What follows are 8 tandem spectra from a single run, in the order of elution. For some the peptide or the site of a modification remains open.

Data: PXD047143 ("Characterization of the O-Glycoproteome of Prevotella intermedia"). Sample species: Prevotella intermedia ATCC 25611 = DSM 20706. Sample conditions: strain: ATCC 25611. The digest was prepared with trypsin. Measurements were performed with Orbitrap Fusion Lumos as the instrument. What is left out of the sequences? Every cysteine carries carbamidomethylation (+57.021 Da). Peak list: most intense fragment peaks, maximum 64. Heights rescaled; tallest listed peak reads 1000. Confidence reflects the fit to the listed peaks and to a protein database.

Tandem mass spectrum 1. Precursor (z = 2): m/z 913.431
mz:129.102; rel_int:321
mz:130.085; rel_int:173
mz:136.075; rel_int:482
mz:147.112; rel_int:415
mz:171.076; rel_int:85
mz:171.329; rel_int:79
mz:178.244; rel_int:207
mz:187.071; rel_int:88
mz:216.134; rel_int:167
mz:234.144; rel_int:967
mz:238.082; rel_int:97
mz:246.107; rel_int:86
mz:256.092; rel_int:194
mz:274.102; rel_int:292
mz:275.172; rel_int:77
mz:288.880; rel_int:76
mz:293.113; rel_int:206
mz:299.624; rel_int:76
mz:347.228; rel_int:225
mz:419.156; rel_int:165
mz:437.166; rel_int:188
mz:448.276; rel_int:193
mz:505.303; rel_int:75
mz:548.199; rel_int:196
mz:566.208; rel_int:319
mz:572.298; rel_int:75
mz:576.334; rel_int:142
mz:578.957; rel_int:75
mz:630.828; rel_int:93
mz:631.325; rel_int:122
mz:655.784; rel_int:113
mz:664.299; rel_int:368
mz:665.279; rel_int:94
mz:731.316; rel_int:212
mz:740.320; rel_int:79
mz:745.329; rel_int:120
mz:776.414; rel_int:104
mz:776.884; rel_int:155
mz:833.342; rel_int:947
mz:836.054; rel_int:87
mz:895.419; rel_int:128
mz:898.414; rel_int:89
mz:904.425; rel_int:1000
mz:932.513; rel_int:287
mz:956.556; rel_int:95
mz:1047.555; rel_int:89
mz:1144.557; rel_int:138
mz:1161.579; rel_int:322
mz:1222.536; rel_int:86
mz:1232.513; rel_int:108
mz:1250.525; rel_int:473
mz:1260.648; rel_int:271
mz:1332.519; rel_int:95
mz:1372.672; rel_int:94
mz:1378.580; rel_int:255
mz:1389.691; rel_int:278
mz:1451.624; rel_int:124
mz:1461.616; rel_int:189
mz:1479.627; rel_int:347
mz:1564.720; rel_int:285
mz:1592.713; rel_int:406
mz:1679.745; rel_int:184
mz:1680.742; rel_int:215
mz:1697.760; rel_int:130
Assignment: (ac)-SGSYEVNDRAEQTLSK
Probability correct: 0.75
Peak labels: {"904.425": "parent-H2O 2+", "234.144": "y2", "136.075": "imm Y", "1250.525": "b11", "147.112": "y1", "1592.713": "b14", "1479.627": "b13", "1161.579": "y10", "129.102": "y1-H2O", "566.208": "b5", "274.102": "b3", "932.513": "y8", "1564.720": "a14", "1389.691": "y12", "1260.648": "y11", "1378.580": "b12", "347.228": "y3", "1680.742": "b15 isotope", "731.316": "b13-H2O 2+", "293.113": "internal-YE", "548.199": "b5-H2O", "256.092": "b3-H2O", "448.276": "y4", "1461.616": "b13-H2O", "437.166": "b4", "1679.745": "b15", "130.085": "y1-NH3", "216.134": "y2-H2O", "419.156": "b4-H2O", "776.884": "y13 2+", "576.334": "y5", "1144.557": "y10-NH3", "631.325": "y11 2+ isotope", "1232.513": "b11-H2O", "776.414": "y7", "1372.672": "y12-NH3", "665.279": "b6", "630.828": "y11 2+", "187.071": "b2", "1222.536": "a11", "246.107": "a3", "740.320": "b13 2+"}

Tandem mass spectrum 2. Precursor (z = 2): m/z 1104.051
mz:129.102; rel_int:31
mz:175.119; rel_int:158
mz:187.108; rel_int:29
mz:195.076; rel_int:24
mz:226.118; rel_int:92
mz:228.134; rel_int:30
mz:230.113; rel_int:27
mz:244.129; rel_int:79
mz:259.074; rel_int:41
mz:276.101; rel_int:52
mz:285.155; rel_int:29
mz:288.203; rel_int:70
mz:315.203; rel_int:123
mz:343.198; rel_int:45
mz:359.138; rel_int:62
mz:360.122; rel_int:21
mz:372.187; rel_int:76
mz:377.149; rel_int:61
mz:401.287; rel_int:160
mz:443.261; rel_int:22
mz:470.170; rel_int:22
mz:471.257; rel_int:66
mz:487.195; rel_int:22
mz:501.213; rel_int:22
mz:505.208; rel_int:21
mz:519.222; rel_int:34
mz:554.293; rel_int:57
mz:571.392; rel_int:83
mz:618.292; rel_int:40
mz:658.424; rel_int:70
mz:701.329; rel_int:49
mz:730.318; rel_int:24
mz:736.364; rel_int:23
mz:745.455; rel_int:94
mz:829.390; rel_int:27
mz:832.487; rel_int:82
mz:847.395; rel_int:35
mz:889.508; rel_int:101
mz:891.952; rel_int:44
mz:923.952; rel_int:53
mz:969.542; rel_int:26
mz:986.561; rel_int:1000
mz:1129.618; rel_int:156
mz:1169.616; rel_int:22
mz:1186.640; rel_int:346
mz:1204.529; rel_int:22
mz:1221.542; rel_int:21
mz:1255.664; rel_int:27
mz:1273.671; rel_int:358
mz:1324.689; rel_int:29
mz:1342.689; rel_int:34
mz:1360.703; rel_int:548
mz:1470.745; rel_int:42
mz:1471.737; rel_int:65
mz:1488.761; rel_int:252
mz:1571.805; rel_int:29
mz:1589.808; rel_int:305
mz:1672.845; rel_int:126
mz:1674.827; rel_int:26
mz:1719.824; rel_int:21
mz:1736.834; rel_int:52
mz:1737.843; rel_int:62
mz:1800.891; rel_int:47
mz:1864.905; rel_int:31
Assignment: unassigned

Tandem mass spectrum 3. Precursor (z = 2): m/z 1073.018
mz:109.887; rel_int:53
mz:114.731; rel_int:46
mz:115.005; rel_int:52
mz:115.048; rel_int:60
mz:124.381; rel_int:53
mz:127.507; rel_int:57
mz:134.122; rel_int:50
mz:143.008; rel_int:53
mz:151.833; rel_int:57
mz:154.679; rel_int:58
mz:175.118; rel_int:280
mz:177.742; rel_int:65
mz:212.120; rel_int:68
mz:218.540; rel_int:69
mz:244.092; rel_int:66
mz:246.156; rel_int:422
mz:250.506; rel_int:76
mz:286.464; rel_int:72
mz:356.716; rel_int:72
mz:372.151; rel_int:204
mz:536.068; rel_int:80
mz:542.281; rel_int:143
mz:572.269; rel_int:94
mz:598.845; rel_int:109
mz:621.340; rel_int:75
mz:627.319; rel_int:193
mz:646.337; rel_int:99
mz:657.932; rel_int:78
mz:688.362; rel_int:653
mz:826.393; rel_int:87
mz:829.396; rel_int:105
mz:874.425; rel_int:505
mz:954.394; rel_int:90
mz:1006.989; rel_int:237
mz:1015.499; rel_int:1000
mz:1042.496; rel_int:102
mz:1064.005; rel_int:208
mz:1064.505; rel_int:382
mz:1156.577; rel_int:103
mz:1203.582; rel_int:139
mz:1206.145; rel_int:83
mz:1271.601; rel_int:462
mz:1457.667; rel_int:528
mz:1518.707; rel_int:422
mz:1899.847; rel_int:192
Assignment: DQQVRPSMITDADVE(me)AEAR
Probability correct: 0.45
Competing matches: DQQVRPSMITDADVEAE(me)AR - 0.45
Positional isomers that this scan does not fully resolve.
Peak labels for the leading candidate: {"1015.499": "y18 2+", "688.362": "y6", "1457.667": "b13", "874.425": "y8", "1271.601": "b11", "246.156": "y2", "1518.707": "y14", "1064.505": "parent-NH3 2+", "175.118": "y1", "1006.989": "y18-NH3 2+", "1064.005": "parent-H2O 2+", "372.151": "b3", "627.319": "b5", "1203.582": "y11", "829.396": "y15-NH3 2+", "1156.577": "b10", "572.269": "y5-NH3", "244.092": "b2"}

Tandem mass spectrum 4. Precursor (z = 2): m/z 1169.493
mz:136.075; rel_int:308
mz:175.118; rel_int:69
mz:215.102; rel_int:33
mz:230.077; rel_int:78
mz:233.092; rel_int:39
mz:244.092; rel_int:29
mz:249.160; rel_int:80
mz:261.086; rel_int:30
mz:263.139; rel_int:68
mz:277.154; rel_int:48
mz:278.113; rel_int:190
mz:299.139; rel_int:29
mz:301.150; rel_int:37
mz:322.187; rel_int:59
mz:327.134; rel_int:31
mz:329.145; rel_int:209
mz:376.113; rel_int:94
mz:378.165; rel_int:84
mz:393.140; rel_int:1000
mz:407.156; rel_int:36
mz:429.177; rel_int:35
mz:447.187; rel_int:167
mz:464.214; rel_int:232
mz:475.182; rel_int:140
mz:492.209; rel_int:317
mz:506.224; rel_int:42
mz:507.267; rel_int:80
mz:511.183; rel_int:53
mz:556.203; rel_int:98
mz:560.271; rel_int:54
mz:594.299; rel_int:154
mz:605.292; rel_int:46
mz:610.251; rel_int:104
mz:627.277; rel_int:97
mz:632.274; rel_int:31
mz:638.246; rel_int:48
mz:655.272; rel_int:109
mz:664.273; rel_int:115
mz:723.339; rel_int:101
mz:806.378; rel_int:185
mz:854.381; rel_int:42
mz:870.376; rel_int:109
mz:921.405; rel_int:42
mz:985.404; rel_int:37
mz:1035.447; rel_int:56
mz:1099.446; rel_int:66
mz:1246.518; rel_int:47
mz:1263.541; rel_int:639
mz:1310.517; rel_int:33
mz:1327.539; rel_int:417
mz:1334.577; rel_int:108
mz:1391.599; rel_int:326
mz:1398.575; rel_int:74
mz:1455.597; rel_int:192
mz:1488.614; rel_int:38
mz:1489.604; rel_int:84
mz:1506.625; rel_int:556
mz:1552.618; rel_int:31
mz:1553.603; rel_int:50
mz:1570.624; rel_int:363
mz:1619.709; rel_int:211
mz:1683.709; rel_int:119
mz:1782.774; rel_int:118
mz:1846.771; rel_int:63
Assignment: YNDVYIN(deam)GAPMNDM(ox)ESGQFR
Probability correct: 0.90
Elemental formula: C99H144N26O36S2; Theoretical neutral mass: 2336.9678 Da; Bond coverage: 16 of 19; Stretches of unproven order: Y1-N2, P10-M11, G17-Q18
Peak labels: {"393.140": "b3", "1263.541": "y11-CH4SO", "1506.625": "y14-CH4SO", "1327.539": "y11", "1570.624": "y14", "1391.599": "y13-CH4SO", "492.209": "b4", "136.075": "imm Y", "464.214": "a4", "1619.709": "y15-CH4SO", "329.145": "internal-NDV", "1455.597": "y13", "278.113": "b2", "806.378": "y7-CH4SO", "594.299": "y5", "475.182": "b4-NH3", "1683.709": "y15", "1782.774": "y16-CH4SO", "664.273": "y11 2+", "870.376": "y7", "655.272": "b5", "1334.577": "y12-CH4SO", "723.339": "y6", "627.277": "a5", "376.113": "b3-NH3", "378.165": "internal-DVY", "249.160": "internal-YI-CO", "507.267": "y4", "230.077": "internal-ND", "1398.575": "y12", "175.118": "y1", "263.139": "internal-VY", "1099.446": "y9", "1846.771": "y16", "322.187": "y2", "1035.447": "y9-CH4SO", "1553.603": "y14-NH3", "638.246": "b5-NH3", "277.154": "internal-YI", "921.405": "y8-CH4SO", "985.404": "y8", "215.102": "internal-DV", "1310.517": "y11-NH3", "1552.618": "y14-H2O", "632.274": "y11-CH4SO 2+", "261.086": "b2-NH3", "244.092": "internal-N(deam)GA"}

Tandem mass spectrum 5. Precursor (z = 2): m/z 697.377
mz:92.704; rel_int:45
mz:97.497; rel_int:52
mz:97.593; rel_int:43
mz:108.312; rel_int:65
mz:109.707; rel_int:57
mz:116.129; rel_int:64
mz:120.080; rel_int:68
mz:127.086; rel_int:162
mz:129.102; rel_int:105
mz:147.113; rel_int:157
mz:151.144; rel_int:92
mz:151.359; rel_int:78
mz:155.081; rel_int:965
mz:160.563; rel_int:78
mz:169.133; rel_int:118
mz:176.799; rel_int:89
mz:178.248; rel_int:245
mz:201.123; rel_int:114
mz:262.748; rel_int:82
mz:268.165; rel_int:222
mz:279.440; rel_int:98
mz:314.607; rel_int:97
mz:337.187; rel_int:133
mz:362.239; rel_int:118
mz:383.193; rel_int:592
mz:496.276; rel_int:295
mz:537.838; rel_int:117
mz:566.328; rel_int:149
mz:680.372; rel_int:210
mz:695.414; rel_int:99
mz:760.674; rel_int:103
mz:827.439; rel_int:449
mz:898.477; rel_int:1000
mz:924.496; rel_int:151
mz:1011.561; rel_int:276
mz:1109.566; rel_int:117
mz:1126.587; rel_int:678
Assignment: (+26)-AGLDLAFNFGSKK
Probability correct: 0.90
Theoretical neutral mass: 1392.7402 Da; Bond coverage: 9 of 12; Stretches of unproven order: A1-G2, F9-G10, S11-K12
Peak labels: {"898.477": "y8", "155.081": "b2", "1126.587": "y10", "383.193": "b4", "827.439": "y7", "496.276": "b5", "1011.561": "y9", "268.165": "b3", "680.372": "y6", "127.086": "a2", "147.113": "y1", "566.328": "y5", "362.239": "y3", "1109.566": "y10-NH3", "129.102": "y1-H2O", "120.080": "imm F"}

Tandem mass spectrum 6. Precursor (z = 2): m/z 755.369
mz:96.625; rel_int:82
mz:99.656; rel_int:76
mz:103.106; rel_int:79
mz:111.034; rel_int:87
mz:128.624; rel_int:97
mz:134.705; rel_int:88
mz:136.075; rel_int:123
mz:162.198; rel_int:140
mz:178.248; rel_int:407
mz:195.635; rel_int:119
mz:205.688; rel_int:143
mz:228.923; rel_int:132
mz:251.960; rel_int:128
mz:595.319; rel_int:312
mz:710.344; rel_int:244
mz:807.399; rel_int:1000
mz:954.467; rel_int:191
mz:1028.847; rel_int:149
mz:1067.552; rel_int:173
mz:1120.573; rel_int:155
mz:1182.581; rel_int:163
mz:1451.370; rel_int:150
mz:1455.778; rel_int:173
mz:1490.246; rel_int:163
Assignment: AANADLFPN(deam)SIYGR
Probability correct: 0.90
Elemental formula: C67H100N18O22; Theoretical neutral mass: 1508.7260 Da; Bond coverage: 6 of 13; Stretches of unproven order: A1-A4, S10-R14
Peak labels: {"807.399": "y7", "595.319": "y5", "710.344": "y6", "954.467": "y8", "1067.552": "y9", "1182.581": "y10", "136.075": "imm Y"}

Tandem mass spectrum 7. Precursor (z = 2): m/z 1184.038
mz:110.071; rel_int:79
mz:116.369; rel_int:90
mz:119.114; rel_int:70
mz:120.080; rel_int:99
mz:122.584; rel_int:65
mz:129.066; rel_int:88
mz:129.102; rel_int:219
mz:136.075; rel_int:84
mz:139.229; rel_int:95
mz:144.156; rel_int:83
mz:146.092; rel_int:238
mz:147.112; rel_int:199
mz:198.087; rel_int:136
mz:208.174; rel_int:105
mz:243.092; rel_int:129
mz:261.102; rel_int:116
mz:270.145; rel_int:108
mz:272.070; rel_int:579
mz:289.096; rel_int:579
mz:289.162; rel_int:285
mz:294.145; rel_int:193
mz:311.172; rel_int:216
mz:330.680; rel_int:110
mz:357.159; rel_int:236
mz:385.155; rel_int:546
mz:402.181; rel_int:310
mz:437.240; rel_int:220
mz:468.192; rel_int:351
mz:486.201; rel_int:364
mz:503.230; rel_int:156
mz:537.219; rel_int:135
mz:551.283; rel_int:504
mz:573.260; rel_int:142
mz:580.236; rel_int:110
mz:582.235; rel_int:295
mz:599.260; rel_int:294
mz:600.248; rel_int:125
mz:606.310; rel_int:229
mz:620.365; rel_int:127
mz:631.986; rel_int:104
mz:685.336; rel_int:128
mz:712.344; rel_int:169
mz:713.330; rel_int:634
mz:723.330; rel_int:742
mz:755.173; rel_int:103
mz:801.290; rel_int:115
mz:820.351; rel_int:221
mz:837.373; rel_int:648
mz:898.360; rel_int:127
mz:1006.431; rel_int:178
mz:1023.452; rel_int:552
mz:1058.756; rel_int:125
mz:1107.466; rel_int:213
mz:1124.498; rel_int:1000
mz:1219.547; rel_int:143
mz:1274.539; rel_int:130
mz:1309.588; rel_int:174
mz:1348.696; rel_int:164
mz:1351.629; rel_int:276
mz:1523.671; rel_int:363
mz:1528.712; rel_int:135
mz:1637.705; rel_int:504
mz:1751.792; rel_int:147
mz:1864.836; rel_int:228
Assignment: unknown

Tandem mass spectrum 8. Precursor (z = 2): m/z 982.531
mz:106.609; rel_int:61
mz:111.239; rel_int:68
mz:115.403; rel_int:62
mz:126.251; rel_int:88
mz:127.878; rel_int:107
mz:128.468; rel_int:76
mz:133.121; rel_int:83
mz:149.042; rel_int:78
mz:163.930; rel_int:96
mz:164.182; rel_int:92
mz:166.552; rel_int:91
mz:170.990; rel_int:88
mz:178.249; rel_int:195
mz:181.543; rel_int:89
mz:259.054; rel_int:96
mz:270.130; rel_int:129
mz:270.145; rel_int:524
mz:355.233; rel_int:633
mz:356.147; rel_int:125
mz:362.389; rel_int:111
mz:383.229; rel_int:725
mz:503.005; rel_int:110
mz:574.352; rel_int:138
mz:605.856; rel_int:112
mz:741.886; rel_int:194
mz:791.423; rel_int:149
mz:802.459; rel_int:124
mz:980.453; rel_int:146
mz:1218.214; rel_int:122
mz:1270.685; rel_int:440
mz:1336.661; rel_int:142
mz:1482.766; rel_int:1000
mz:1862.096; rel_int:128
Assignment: (ac)-LGGIVPDPEEIVEALKDK
Probability correct: 0.40
Peak labels: {"1482.766": "y13", "383.229": "b4", "355.233": "a4", "270.145": "b3", "1270.685": "y11", "741.886": "y13 2+", "791.423": "b8", "574.352": "y5", "356.147": "internal-PEE", "802.459": "y7"}